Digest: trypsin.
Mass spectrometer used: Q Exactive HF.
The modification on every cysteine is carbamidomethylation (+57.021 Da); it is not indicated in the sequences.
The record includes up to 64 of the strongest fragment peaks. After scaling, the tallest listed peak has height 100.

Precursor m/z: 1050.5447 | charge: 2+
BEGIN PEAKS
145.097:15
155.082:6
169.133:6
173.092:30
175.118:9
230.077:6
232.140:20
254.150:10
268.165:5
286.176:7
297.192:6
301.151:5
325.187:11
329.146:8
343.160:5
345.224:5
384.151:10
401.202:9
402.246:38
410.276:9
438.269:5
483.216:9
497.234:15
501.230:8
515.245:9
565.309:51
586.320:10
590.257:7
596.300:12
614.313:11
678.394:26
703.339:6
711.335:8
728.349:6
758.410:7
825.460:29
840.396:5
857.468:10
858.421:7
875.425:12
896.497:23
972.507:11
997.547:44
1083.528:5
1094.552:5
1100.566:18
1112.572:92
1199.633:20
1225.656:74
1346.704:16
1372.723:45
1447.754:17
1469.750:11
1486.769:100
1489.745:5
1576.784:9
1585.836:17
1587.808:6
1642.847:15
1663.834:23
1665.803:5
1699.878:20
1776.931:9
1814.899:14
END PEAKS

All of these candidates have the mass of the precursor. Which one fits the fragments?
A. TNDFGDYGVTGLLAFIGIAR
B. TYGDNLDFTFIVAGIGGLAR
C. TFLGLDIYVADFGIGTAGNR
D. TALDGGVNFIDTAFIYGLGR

D, which is TALDGGVNFIDTAFIYGLGR. Matched b and y fragment ions: 1 for A, 1 for B, 1 for C and 24 for D.

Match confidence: 0.99
Explained peaks: 145.097 = a2; 155.082 = b2-H2O; 173.092 = b2; 175.118 = y1; 230.077 = int DGG; 232.140 = y2; 268.165 = b3-H2O; 286.176 = b3; 329.146 = int DGGV; 343.160 = int LDGG; 345.224 = y3; 401.202 = b4; 402.246 = y4; 497.234 = b6-H2O; 515.245 = b6; 565.309 = y5; 586.320 = a7; 596.300 = b7-H2O; 614.313 = b7; 678.394 = y6; 711.335 = b8-NH3; 728.349 = b8; 825.460 = y7; 875.425 = b9; 896.497 = y8; 997.547 = y9; 1094.552 = y10-H2O; 1112.572 = y10; 1225.656 = y11; 1372.723 = y12; 1469.750 = y13-NH3; 1486.769 = y13; 1585.836 = y14; 1642.847 = y15; 1699.878 = y16; 1814.899 = y17